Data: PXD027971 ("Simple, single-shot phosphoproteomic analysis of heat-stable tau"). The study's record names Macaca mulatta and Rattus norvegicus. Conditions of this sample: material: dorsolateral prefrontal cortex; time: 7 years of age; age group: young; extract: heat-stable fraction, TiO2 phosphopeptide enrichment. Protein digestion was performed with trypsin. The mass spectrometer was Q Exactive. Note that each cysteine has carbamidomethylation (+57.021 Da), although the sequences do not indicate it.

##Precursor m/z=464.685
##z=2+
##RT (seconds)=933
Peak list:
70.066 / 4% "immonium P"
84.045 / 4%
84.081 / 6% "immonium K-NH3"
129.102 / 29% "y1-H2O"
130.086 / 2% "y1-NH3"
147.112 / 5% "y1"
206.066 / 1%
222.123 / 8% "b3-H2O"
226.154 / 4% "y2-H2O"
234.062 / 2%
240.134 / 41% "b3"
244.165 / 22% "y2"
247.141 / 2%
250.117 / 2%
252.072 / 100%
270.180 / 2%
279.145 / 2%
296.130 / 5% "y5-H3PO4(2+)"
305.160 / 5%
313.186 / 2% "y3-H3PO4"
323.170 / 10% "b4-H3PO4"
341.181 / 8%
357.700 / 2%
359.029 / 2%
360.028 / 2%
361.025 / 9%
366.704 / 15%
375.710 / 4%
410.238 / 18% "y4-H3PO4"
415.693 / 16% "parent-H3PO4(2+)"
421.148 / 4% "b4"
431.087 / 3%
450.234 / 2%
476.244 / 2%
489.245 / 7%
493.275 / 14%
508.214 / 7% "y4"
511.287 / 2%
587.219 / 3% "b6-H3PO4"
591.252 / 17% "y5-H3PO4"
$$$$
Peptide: APAT(+79.97)PS(+79.97)PK
P(correct): 0.90
Chemical formula: C34H59N9O17P2; Monoisotopic mass: 927.3504 Da; Bond coverage: 4 of 7; Protein match: Nascent polypeptide associated complex subunit alpha (NACA, A0A1D5QEZ4); Position in protein: 960-967; Organism: Macaca mulatta; Order not shown by the fragments: A1-A3, P5-S6